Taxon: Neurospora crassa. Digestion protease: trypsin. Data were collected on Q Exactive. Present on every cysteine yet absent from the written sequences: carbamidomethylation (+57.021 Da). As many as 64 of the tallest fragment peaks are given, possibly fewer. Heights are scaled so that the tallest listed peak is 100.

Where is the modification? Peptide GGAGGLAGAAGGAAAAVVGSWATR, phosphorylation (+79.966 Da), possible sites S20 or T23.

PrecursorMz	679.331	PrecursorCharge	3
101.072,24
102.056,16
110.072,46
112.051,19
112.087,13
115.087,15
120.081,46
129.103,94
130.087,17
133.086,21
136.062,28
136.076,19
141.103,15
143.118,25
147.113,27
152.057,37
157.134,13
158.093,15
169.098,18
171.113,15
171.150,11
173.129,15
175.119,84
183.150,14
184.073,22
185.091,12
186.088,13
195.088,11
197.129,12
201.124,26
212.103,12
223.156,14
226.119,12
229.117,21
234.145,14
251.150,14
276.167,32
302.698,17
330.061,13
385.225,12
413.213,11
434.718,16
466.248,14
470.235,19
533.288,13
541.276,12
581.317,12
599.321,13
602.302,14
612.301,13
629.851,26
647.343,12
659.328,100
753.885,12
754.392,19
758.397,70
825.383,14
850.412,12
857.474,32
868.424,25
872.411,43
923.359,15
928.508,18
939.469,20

Placement on S20 fits y(2) at 276.167 and y(4) at 533.288; placement on T23 does not. The site is S20, that is, GGAGGLAGAAGGAAAAVVGS(ph)WATR.

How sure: very high
What each peak is: immonium R-NH3 (112.09), a(3) (158.09), y(1) (175.12), b(3) (186.09), y(2) (276.17), b(6) (413.21), b(7)-H2O (466.25), y(4) (533.29), b(8) (541.28), y(5)-H3PO4 (602.30), b(9) (612.30), y(6)-H3PO4 (659.33), y(7)-H3PO4 (758.40), b(13)-H2O (850.41), y(8)-H3PO4 (857.47), b(13) (868.42), y(9)-H3PO4 (928.51), b(14) (939.47)